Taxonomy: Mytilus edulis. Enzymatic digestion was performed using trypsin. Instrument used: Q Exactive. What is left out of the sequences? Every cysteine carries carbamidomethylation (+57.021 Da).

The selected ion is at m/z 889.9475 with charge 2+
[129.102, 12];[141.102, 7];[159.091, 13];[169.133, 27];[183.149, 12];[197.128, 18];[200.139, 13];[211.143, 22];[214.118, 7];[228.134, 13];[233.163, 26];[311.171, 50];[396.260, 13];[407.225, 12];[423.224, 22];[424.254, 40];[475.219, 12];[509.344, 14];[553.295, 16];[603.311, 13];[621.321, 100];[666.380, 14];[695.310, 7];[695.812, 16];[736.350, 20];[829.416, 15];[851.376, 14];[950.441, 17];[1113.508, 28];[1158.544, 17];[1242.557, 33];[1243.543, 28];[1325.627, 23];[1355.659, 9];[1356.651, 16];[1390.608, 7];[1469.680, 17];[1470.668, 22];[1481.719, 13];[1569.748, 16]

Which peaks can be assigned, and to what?
| m/z | ion |
|---|---|
| 423.224 | y3 |
| 621.321 | y5 |
| 736.350 | y6 |
| 851.376 | y7 |
| 950.441 | y8 |
| 1113.508 | y9 |
| 1242.557 | y10 |
| 1469.680 | y12 |
| 211.143 | b2 |
| 424.254 | b4 |
| 666.380 | b6 |
| 1356.651 | b12 |
| 129.102 | y1-H2O |
| 603.311 | y5-H2O |
| 407.225 | b4-NH3 |
| 183.149 | a2 |
| 396.260 | a4 |
| 169.133 | internal-PV-CO |
| 197.128 | internal-PV |
| 200.139 | internal-NI-CO |
| 214.118 | internal-VN |
| 228.134 | internal-NI |
| 311.171 | internal-PVN |
| 475.219 | internal-PTFE |
| 553.295 | internal-PVNIE |

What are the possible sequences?
IPVNIEYVDDPTFEK (prob. 0.99)

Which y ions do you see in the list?
y3, y5, y6, y7, y8, y9, y10 and y12.

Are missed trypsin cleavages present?
No, none.